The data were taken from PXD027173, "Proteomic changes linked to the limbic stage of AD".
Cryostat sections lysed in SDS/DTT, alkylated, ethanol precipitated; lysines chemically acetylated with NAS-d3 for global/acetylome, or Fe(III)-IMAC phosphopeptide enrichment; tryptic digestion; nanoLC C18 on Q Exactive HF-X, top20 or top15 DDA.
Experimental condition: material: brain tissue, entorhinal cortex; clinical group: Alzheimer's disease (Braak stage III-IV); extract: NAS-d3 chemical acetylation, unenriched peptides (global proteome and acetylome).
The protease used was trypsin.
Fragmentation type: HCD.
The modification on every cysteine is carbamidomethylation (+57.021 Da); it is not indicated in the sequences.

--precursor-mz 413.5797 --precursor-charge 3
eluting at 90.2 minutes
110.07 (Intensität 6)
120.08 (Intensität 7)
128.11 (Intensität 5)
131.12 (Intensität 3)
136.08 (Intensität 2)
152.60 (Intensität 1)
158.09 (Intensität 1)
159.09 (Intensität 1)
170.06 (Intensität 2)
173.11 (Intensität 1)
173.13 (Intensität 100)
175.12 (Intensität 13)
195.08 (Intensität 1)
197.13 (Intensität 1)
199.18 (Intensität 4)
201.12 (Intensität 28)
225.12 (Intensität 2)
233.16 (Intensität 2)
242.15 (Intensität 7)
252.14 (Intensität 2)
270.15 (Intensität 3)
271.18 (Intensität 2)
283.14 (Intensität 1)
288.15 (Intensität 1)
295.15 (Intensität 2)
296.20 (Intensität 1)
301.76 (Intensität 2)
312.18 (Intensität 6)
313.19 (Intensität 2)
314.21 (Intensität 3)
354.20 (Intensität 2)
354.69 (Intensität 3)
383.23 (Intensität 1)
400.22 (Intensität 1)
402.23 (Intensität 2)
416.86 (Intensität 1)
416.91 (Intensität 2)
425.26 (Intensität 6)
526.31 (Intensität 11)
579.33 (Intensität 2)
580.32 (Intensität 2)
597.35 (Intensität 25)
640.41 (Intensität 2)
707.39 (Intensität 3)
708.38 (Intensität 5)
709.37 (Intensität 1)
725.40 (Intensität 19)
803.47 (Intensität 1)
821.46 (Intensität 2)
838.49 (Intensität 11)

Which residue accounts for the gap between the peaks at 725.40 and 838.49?
The gap is 113.09, which matches leucine or isoleucine (L/I), residue mass 113.08.

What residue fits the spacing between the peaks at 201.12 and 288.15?
Observed difference: 87.03. Matching residue: serine (S). Residue mass: 87.03.

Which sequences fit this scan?
SLSLLQATLHR
Est. probability: 0.99

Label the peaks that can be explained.
| m/z | ion |
|---|---|
| 110.07 | imm. H |
| 158.09 | y1-17 |
| 173.13 | a2 |
| 175.12 | y1 |
| 201.12 | b2 |
| 242.15 | internal LQ |
| 270.15 | b3-18 |
| 288.15 | b3 |
| 295.15 | y2-17 |
| 296.20 | internal LSL-18 |
| 312.18 | y2 |
| 313.19 | internal LQA |
| 314.21 | internal LSL |
| 354.20 | y6-18^2 |
| 354.69 | y6-17^2 |
| 383.23 | b4-18 |
| 425.26 | y3 |
| 526.31 | y4 |
| 579.33 | y5-18 |
| 580.32 | y5-17 |
| 597.35 | y5 |
| 707.39 | y6-18 |
| 708.38 | y6-17 |
| 725.40 | y6 |
| 821.46 | y7-17 |
| 838.49 | y7 |

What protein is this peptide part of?
Dynactin subunit 1 (DCTN1, Q14203), residues 659 to 669.